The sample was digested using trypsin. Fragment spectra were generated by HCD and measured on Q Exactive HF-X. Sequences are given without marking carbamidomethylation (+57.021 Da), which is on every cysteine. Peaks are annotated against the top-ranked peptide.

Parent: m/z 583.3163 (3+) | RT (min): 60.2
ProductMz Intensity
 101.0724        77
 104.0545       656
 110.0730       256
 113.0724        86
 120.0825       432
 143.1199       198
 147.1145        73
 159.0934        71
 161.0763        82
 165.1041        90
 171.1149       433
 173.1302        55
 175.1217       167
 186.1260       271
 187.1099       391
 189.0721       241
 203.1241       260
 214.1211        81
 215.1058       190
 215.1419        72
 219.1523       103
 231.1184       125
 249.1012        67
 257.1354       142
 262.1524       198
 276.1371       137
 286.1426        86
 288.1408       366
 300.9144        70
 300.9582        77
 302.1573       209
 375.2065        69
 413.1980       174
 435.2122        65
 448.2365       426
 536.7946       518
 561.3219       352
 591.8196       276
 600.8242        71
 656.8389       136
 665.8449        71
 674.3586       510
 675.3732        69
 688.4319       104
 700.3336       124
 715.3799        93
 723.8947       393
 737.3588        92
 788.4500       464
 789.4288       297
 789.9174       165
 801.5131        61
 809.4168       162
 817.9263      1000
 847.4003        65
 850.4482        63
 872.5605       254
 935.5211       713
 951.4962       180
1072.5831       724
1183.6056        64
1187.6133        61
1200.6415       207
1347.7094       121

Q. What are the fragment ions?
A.
- y13++, 817.9263
- y8+, 1072.5831
- y7+, 935.5211
- imm M, 104.0545
- y8++, 536.7946
- y10++, 674.3586
- y6+, 788.4500
- b2+, 171.1149
- imm F, 120.0825
- y3+, 448.2365
- y11++, 723.8947
- GMV internal, 288.1408
- y4+, 561.3219
- y9-H2O++, 591.8196
- MV-CO internal, 203.1241
- imm H, 110.0730
- GM internal, 189.0721
- b3+, 302.1573
- y9+, 1200.6415
- y2+, 262.1524
- a2+, 143.1199
- FQH internal, 413.1980
- y1+, 175.1217
- y13-NH3++, 809.4168
- FQ internal, 276.1371
- MV internal, 231.1184
- y10+, 1347.7094
- y11-NH3++, 715.3799
- GM-CO internal, 161.0763
- imm Q, 101.0724
- y10-NH3++, 665.8449
- imm W, 159.0934
- y9++, 600.8242
- VFQ internal, 375.2065
- GMVF internal, 435.2122
- y9-NH3+, 1183.6056
- b10+, 1187.6133

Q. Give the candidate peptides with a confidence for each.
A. IGMVFQHFNLLWSR, 99%

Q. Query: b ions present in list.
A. b2, b3 and b10.

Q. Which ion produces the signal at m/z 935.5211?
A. The ion y7+ accounts for m/z 935.5211: the last 7 residues (FNLLWSR), charge 1+.